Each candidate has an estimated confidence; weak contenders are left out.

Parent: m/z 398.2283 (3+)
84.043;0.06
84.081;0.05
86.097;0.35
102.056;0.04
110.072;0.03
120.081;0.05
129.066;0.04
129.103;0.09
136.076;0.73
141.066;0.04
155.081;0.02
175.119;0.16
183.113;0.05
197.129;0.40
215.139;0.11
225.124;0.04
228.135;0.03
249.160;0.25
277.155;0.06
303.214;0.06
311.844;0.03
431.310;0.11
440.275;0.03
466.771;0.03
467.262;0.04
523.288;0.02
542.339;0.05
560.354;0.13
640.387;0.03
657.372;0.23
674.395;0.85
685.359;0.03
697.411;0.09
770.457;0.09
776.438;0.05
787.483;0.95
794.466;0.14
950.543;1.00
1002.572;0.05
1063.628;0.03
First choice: ELYLNEKKR (0.99)
Elemental formula: C53H89N15O16
Share of listed intensity explained: 81%
Bond coverage: 8 of 8
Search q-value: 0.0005
Species: Homo sapiens
Precursor neutral mass: 1191.663 Da
Residues the ladder does not order: none
Peak labels: immonium K-NH3 = 84.081 | immonium L/I = 86.097 | a1 = 102.056 | immonium Y = 136.076 | y1 = 175.119 | a2 = 215.139 | b2-H2O = 225.124 | internal LN = 228.135 | internal LY-CO = 249.160 | internal LY = 277.155 | y2 = 303.214 | y3 = 431.310 | y7-H2O^2 = 466.771 | y7-NH3^2 = 467.262 | y4-H2O = 542.339 | y4 = 560.354 | y5-NH3 = 657.372 | y5 = 674.395 | y6-NH3 = 770.457 | y6 = 787.483 | y7 = 950.543 | y8 = 1063.628

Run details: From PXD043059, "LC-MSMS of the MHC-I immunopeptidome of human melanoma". The specimen is from Homo sapiens. Experimental condition: extract: MHC class I immunoprecipitated peptides. The workflow contained no protease digestion step. Recorded on orbitrap.